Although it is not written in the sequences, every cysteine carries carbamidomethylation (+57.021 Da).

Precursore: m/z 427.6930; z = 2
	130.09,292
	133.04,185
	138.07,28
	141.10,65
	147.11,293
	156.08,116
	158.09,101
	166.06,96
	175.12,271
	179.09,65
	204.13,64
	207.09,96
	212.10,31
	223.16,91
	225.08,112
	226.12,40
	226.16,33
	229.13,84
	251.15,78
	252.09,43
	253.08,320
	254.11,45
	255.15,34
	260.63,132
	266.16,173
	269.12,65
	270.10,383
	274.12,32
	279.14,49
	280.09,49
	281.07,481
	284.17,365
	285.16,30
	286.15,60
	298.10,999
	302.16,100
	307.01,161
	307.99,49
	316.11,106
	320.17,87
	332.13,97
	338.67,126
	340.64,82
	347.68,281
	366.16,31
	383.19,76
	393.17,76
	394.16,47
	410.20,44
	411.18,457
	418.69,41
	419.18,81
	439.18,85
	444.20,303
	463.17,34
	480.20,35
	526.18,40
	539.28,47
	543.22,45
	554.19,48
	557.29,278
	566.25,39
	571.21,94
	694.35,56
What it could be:
1) CHICHK | 0.80
2) CHLCHK | 0.15
Mass alone cannot separate the I and L versions.
Precursor neutral mass: 853.371 Da
Explained peaks, taking the likeliest candidate: {"y1-NH3": 130.09, "a1": 133.04, "y1": 147.11, "int(HI-CO)": 223.16, "int(HI)": 251.15, "y2-H2O": 266.16, "a2": 270.10, "int(IC)": 274.12, "y4++": 279.14, "b2-H2O": 280.09, "y2": 284.17, "b2": 298.10, "y5++": 347.68, "b3-H2O": 393.17, "b3": 411.18, "prec-H2O++": 418.69, "prec-NH3++": 419.18, "y3": 444.20, "y4-H2O": 539.28, "a4": 543.22, "y4": 557.29, "b4": 571.21, "y5": 694.35}

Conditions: Sample: Homo sapiens. Recorded for this sample: clinical group: histologically normal; time: fetal; material: gut; extract: SDS-PAGE gel protein fractionation; method: gel fractionation, LTQ Orbitrap Velos; fraction: 12. Proteins were subjected to digestion with trypsin. Fragmentation = HCD.